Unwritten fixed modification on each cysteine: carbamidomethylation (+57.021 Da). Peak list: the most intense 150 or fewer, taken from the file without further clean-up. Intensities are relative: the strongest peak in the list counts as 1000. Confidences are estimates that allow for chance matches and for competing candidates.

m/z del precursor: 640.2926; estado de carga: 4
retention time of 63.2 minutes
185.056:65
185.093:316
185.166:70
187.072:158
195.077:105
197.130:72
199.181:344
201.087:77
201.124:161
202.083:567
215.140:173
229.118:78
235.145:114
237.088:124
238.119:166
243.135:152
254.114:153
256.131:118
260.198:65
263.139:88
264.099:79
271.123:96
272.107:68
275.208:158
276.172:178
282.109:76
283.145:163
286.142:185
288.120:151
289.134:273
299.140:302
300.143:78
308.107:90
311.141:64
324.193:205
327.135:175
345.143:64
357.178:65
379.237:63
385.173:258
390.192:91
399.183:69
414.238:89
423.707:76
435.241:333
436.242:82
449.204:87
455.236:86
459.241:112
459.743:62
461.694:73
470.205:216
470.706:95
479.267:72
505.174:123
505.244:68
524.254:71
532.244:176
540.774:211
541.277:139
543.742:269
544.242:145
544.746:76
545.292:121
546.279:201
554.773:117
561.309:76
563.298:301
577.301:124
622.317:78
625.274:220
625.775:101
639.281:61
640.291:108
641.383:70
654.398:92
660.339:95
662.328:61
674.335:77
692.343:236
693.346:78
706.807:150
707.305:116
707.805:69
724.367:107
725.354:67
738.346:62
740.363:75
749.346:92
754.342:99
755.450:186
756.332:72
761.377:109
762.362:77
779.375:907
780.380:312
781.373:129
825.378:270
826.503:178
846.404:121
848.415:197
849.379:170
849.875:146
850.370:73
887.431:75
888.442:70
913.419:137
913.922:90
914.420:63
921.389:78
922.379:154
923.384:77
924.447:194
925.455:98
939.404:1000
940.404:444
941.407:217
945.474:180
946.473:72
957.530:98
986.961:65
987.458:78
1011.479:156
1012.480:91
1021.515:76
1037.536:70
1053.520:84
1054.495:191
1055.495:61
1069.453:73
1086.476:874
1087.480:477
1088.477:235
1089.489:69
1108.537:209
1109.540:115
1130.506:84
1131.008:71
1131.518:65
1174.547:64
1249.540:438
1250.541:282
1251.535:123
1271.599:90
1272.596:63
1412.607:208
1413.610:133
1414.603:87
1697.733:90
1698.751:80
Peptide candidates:
1) NSPSAEFKGEVYYFCSEQCKK	99%
Formula: C112H164N28O37S2 | Theoretical neutral mass: 2557.1254 Da | Matched intensity: 67% | Cleavages seen: 15 of 20 | From protein: Copper-transporting P-type ATPase (actP, Q1Q2X0) | Residues: 70-90 | Order taken from the database: N1-S2, S4-E6, G9-E10
Peak assignments: 185.056 b2-NH3 | 185.093 internal SP | 187.072 internal GE | 201.087 internal AE | 201.124 internal EV-CO | 202.083 b2 | 229.118 internal EV | 235.145 internal VY-CO | 238.119 internal PSA-H2O | 256.131 internal PSA | 263.139 internal VY | 275.208 y2 | 276.172 internal FK | 282.109 b3-NH3 | 283.145 internal YF-CO | 286.142 internal GEV | 288.120 internal SAE | 289.134 internal CK | 299.140 b3 | 300.143 b3 isotope | 308.107 internal FC | 311.141 internal YF | 327.135 internal YY | 345.143 internal SEQ | 385.173 internal PSAE | 390.192 y6++ | 414.238 internal KGEV | 435.241 y3 | 436.242 y3 isotope | 449.204 internal GEVY | 461.694 y7-NH3++ | 470.205 y7++ | 470.706 y7++ isotope | 505.174 internal CSEQ | 532.244 internal PSAEF | 543.742 y8++ | 544.242 y8++ isotope | 544.746 y8++ 2nd isotope | 545.292 y4-H2O | 546.279 y4-NH3 | 563.298 y4 | 625.274 y9++ | 625.775 y9++ isotope | 640.291 prec++++ | 660.339 internal PSAEFK | 674.335 y5-H2O | 692.343 y5 | 693.346 y5 isotope | 706.807 y10++ | 707.305 y10++ isotope | 707.805 y10++ 2nd isotope | 756.332 y11++ | 779.375 y6 | 780.380 y6 isotope | 849.379 y13++ | 849.875 y13++ isotope | 850.370 y13++ 2nd isotope | 913.419 y14++ | 913.922 y14++ isotope | 914.420 y14++ 2nd isotope | 921.389 y7-H2O | 922.379 y7-NH3 | 923.384 y7-NH3 isotope | 939.404 y7 | 940.404 y7 isotope | 941.407 y7 2nd isotope | 986.961 y15++ | 987.458 y15++ isotope | 1069.453 y8-NH3 | 1086.476 y8 | 1087.480 y8 isotope | 1088.477 y8 2nd isotope | 1089.489 y8 3rd isotope | 1130.506 y18++ | 1131.008 y18++ isotope | 1131.518 y18++ 2nd isotope | 1249.540 y9 | 1250.541 y9 isotope | 1251.535 y9 2nd isotope | 1412.607 y10 | 1413.610 y10 isotope | 1414.603 y10 2nd isotope | 1697.733 y13

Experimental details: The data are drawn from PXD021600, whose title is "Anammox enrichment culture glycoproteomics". Organisms in this study: Candidatus Kuenenia stuttgartensis and Candidatus Brocadia sapporoensis. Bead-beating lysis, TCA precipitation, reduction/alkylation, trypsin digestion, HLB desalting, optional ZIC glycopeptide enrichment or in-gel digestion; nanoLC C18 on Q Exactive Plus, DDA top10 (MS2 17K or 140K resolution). Experimental condition: material: enrichment culture biomass. Protein cleavage by trypsin. Fragmented by HCD.